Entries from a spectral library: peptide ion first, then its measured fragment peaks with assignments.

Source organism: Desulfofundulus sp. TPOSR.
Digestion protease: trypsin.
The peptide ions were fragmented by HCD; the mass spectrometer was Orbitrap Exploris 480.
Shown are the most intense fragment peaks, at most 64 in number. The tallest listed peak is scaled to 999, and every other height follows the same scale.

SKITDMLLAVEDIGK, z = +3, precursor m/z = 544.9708
104.054	181	immonium M
124.956	160	?
129.103	208	y1-H2O
131.699	140	?
143.119	204	?
147.950	161	?
183.745	134	?
204.137	188	y2
206.935	148	?
317.218	242	y3
344.145	181	internal VED
415.184	242	internal AVED
432.248	220	y4
561.291	604	y5
660.358	496	y6
676.336	660	b6
731.395	999	y7
789.423	666	b7
811.777	177	?
844.479	336	y8
902.504	253	b8
956.596	156	?
973.540	152	b9
1480.401	135	?
1483.194	183	?
Match confidence: 99%

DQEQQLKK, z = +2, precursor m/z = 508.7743
114.173	77	?
129.067	93	?
129.103	533	y1-H2O
130.086	177	y1-NH3
133.062	716	?
147.114	448	y1
216.100	106	a2
227.069	161	b2-NH3
244.095	685	b2
257.628	78	?
258.109	125	internal QE
275.209	325	y2
350.483	74	?
368.158	128	internal QEQ-H2O
373.137	154	b3
386.167	136	internal QEQ
388.295	163	y3
442.253	174	y7-H2O++
442.748	770	y7-NH3++
445.230	101	?
447.739	108	?
451.260	272	y7++
456.748	124	?
461.736	105	?
469.262	416	?
499.336	93	?
499.767	146	p-H2O++
500.262	140	p-NH3++
516.353	173	y4
629.257	158	b5
644.411	338	y5
755.445	145	y6-H2O
756.424	104	y6-NH3
773.455	999	y6
Match confidence: 99%

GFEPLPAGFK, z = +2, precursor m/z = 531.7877
102.055	149	immonium E
110.072	19	?
112.613	10	?
120.081	249	immonium F
129.103	28	y1-H2O
130.088	12	y1-NH3
147.114	25	y1
169.097	12	internal PA
177.083	19	?
177.086	14	?
177.103	999	a2
181.097	13	?
183.150	107	internal PL-CO
205.098	504	b2
205.122	21	?
209.094	32	?
211.145	70	internal PL
226.120	23	internal PAG
260.151	76	y5++
277.117	13	?
294.183	35	y2
316.695	14	y6++
334.141	41	b3
340.201	17	?
345.193	50	?
351.204	79	y3
365.220	114	y7++
373.189	60	internal PAGF
379.237	13	internal PLPA
391.195	20	?
419.228	11	?
422.242	50	y4
432.225	12	?
436.259	27	internal PLPAG
490.268	16	?
501.282	32	?
519.295	954	y5
522.780	28	p-H2O++
547.295	17	?
555.333	24	?
583.324	51	internal PLPAGF
632.380	112	y6
711.424	21	?
712.397	12	?
729.433	936	y7
730.600	12	?
786.445	11	?
840.466	135	y8-H2O
858.476	116	y8
963.399	14	?
Match confidence: 99%

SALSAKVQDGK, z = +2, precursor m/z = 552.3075
110.072	146	?
129.103	381	y1-H2O
130.087	72	y1-NH3
131.082	402	a2
147.114	102	y1
159.077	436	b2
159.093	121	?
175.120	102	?
183.148	56	?
186.125	79	y2-H2O
187.109	71	y2-NH3
200.142	56	internal AK
201.125	69	internal LS
204.135	617	y2
272.164	221	b3
299.135	78	?
319.162	120	y3
341.182	72	b4-H2O
359.193	102	b4
412.224	83	b5-H2O
416.732	224	y8++
447.221	80	y4
464.269	68	y9-H2O++
473.273	571	y9++
494.739	54	?
502.274	135	?
508.793	238	y10++
529.259	85	y5-NH3
534.256	158	?
543.295	177	?
543.808	86	?
546.293	190	y5
560.607	75	?
600.293	86	?
629.333	87	?
657.390	146	b7
674.384	284	y6
730.352	68	?
731.342	73	?
742.418	116	?
745.422	434	y7
770.364	79	?
814.446	122	y8-H2O
815.432	76	y8-NH3
832.455	999	y8
843.383	72	?
900.492	259	b9
906.482	76	?
916.459	80	?
945.541	367	y9
Match confidence: 99%

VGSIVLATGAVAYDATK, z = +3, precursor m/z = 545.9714
102.055	83	?
110.072	64	?
120.081	54	?
129.103	622	a2
136.076	148	immonium Y
143.118	147	internal AV-CO
147.113	94	y1
157.098	111	b2
159.078	71	internal TG
171.113	87	internal AV
173.130	63	internal SI-CO
175.120	68	?
185.166	93	internal IV-CO
186.126	55	?
201.125	52	internal SI
207.114	56	?
213.161	94	internal IV
230.115	88	internal ATG
240.135	98	internal GSI-H2O
248.162	124	y2
258.146	89	internal GSI
301.190	55	y3-H2O
311.210	55	?
319.200	133	y3
329.219	53	a4
339.204	81	b4-H2O
350.135	102	internal AYD
357.215	178	b4
362.223	94	?
390.736	170	?
434.226	193	y4
438.272	65	b5-H2O
452.287	58	?
456.283	154	b5
470.297	80	?
472.272	198	?
513.310	61	?
521.807	190	?
541.342	69	?
542.721	100	?
542.919	59	?
551.359	64	b6-H2O
569.367	82	b6
571.006	72	?
573.373	67	?
588.931	161	?
597.289	485	y5
610.245	55	?
614.364	154	?
668.327	999	y6
678.889	97	?
735.428	100	?
767.395	418	y7
780.463	116	b9-H2O
798.474	78	b9
838.429	140	y8
851.496	75	b10-H2O
855.998	54	?
882.897	53	?
895.453	305	y9
996.501	138	y10
1049.525	108	y11-H2O
1067.545	75	y11
1162.615	69	y12-H2O
Match confidence: 99%